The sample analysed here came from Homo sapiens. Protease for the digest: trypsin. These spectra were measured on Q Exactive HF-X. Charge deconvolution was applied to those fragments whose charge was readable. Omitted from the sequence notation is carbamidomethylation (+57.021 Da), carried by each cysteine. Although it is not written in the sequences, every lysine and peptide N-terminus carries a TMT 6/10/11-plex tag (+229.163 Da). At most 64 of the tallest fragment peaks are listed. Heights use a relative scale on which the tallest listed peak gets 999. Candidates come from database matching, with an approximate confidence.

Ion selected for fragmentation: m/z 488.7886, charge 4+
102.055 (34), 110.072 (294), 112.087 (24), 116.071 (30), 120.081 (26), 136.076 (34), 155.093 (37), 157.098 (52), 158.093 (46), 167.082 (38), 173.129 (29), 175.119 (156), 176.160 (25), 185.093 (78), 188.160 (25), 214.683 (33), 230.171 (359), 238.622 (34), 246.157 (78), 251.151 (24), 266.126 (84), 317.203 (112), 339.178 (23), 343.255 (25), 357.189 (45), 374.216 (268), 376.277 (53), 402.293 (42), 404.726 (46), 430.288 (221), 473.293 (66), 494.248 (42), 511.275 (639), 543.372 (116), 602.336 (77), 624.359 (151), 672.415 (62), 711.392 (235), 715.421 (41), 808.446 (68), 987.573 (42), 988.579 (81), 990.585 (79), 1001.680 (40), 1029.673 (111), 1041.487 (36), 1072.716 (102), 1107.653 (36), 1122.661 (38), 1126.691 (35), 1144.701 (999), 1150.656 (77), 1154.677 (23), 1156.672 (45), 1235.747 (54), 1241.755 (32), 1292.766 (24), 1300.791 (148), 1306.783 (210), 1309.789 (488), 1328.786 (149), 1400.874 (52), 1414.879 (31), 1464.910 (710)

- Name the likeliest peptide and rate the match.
  SILEKDPSIHQAR
Confidence: 99%
Next best: none in contention

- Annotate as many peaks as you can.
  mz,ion
102.055,E immonium
110.072,H immonium
112.087,R-NH3 immonium
157.098,int(PS-CO)
158.093,y1-NH3+
167.082,int(PS-H2O)
175.119,y1+
185.093,int(PS)
230.171,intact tag
246.157,y2+
251.151,int(IH)
266.126,int(HQ)
317.203,b1+
357.189,y3-NH3+
374.216,y3+
402.293,a2+
404.726,y7++
430.288,b2+
473.293,int(KD)
494.248,y4-NH3+
511.275,y4+
543.372,b3+
602.336,int(EKD)
624.359,y5+
672.415,b4+
711.392,y6+
715.421,int(LEKD)
808.446,y7+
1001.680,a5+
1029.673,b5+
1126.691,b6-H2O+
1144.701,b6+
1241.755,b7+
1300.791,a8+
1328.786,b8+

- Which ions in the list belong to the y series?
  y1, y2, y3, y4, y5, y6 and y7.